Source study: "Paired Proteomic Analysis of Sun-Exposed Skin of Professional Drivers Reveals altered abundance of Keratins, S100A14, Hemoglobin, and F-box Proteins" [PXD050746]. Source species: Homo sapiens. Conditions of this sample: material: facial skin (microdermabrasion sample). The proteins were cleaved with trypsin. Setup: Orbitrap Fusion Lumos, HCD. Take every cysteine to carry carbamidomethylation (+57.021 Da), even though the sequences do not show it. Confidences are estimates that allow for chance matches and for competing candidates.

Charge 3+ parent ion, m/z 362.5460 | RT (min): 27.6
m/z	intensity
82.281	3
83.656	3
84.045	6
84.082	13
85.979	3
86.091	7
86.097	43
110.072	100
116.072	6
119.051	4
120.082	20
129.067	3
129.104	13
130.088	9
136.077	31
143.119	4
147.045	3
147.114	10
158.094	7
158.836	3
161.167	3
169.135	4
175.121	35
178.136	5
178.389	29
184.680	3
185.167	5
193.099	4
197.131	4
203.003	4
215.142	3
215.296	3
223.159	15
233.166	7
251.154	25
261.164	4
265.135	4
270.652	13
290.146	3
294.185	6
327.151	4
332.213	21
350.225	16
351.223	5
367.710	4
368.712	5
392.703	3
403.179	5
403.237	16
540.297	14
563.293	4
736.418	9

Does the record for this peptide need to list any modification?
None to report.

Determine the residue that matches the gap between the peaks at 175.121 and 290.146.
Difference 115.025, in line with aspartate (D) (residue mass 115.027).

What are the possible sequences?
HLVPVHLDR, 0.99

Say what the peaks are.
110.072 immonium H, 86.097 immonium L/I, 175.121 y1, 251.154 b2, 332.213 b3-H2O, 403.237 y3, 350.225 b3, 223.159 a2, 540.297 y4, 270.652 y4(2+), 736.418 y6, 158.094 y1-NH3, 368.712 y6(2+), 169.135 internal VP-CO, 197.131 internal VP, 290.146 y2

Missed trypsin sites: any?
No missed sites.

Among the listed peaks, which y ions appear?
y1, y2, y3, y4 and y6.

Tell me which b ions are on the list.
b2 and b3.